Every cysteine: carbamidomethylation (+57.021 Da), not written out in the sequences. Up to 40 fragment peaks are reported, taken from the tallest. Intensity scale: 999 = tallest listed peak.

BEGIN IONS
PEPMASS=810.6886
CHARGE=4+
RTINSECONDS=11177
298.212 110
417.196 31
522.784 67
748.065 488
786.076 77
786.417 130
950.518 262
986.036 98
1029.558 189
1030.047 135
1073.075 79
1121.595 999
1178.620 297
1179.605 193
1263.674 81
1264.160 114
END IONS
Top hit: AILTSDLGLNPSSAGTTIRVPMPALTEETRK
Certainty: 90%
Elemental formula: C139H239N39O47S | Matched intensity: 87% | Backbone bonds with an ion: 9 of 30 | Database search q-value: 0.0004 | Protein match: Ribosome-recycling factor (frr, Q88MH7) | Position in protein: 81-111 | Taxon: Pseudomonas putida
Ion assignments:
ion	m/z
y21^2	1121.595
y21^3	748.065
y22^2	1178.620
y17^2	950.518
y19^2	1029.558
y22^3 iso1	786.417
b3	298.212
y18^2	986.036
y24^2	1263.674
y20^2	1073.075
y22^3	786.076
y9^2	522.784
internal LTSD	417.196

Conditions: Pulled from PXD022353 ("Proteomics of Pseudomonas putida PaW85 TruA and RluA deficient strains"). The sample is from Pseudomonas putida KT2440. Conditions of this sample: strain: PaW85 (KT2440 isogenic); material: whole cells; genotype: wild type; medium: M9 glucose + casamino acids; time: mid-log phase. The peptides come from proteins digested with trypsin. The instrument in this experiment was LTQ Orbitrap XL.